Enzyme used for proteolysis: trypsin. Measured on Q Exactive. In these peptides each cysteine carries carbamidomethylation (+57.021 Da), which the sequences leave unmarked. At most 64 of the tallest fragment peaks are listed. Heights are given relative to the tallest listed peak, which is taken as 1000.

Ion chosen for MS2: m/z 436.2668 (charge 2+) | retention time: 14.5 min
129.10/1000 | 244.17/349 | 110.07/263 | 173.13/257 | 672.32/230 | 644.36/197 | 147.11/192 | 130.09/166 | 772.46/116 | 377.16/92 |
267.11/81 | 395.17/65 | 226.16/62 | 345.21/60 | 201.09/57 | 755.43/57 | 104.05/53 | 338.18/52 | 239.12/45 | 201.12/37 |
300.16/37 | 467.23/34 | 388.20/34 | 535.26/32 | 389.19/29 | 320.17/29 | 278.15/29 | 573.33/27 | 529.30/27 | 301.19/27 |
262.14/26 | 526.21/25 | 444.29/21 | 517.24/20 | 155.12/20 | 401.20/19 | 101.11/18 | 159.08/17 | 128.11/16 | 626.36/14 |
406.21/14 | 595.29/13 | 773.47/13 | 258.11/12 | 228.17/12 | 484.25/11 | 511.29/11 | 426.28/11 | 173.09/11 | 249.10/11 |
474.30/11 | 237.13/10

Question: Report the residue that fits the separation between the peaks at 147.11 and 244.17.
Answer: A gap of 97.06 fits proline (P), residue mass 97.05.

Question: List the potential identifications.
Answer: VKAEVTPK 0.99

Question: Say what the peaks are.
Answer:
m/z 101.11: immonium K
m/z 129.10: y1-18
m/z 130.09: y1-17
m/z 147.11: y1
m/z 226.16: y2-18
m/z 228.17: b2
m/z 244.17: y2
m/z 300.16: int AEV
m/z 345.21: y3
m/z 401.20: int AEVT
m/z 426.28: y4-18
m/z 444.29: y4
m/z 573.33: y5
m/z 626.36: y6-18
m/z 644.36: y6
m/z 755.43: y7-17
m/z 772.46: y7
Another precursor seems to contribute: SLHEQMK, 2+, precursor 436.72. Ions: b2 201.12, y2 278.15, b3 338.18, y3 406.21, b4 467.23, y4 535.26, b5 595.29, y5 672.32